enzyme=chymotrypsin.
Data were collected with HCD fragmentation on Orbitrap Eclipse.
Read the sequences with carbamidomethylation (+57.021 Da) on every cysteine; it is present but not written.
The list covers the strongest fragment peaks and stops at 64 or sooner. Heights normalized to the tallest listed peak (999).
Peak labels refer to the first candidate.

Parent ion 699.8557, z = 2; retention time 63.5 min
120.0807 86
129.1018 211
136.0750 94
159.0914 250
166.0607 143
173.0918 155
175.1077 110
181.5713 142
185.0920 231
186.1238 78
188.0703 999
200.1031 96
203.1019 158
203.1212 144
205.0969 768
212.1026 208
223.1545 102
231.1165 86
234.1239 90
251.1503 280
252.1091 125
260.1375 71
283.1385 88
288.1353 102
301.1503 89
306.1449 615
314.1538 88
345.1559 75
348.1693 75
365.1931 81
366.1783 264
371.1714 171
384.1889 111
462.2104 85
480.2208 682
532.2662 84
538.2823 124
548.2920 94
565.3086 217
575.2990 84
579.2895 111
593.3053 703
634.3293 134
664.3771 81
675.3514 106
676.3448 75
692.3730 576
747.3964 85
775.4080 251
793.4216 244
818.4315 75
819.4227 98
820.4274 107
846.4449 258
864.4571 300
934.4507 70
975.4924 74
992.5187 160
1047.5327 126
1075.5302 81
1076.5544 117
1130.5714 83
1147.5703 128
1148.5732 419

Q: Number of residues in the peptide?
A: It has 12 residues.

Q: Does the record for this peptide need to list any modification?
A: No modifications to list.

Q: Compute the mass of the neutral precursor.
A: In daltons, 1397.697, from (m/z − 1.00728) × 2.

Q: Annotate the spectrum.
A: 205.0969 -> y1 +W, 306.1449 -> y2 +T, 366.1783 -> b3 +LDH, 480.2208 -> b4 +N, 593.3053 -> b5 +I, 692.3730 -> b6 +V, 793.4216 -> b7 +T, 864.4571 -> b8 +A, 992.5187 -> b9 +Q, 288.1353 -> y2-H2O, 348.1693 -> b3-H2O, 462.2104 -> b4-H2O, 575.2990 -> b5-H2O, 675.3514 -> b6-NH3, 775.4080 -> b7-H2O, 846.4449 -> b8-H2O, 975.4924 -> b9-NH3, 538.2823 -> b10-H2O++, 565.3086 -> a5, 664.3771 -> a6, 173.0918 -> internal-TA, 175.1077 -> internal-TT-CO, 185.0920 -> internal-TT-H2O, 200.1031 -> internal-AQ, 203.1019 -> internal-TT, 252.1091 -> internal-HN, 283.1385 -> internal-TAQ-H2O, 301.1503 -> internal-TAQ, 365.1931 -> internal-HNI, 159.0914 -> imm W

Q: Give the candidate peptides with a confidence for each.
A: LDHNIVTAQTTW
Estimated confidence: almost certain
Next best: none

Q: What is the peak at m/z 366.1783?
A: For m/z 366.1783, the assignment is b3: the first 3 residues (LDH), charge 1+.

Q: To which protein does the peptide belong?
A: Claudin-5 (CLDN5, O00501), residues 36 to 47.

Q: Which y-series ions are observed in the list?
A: y1 and y2.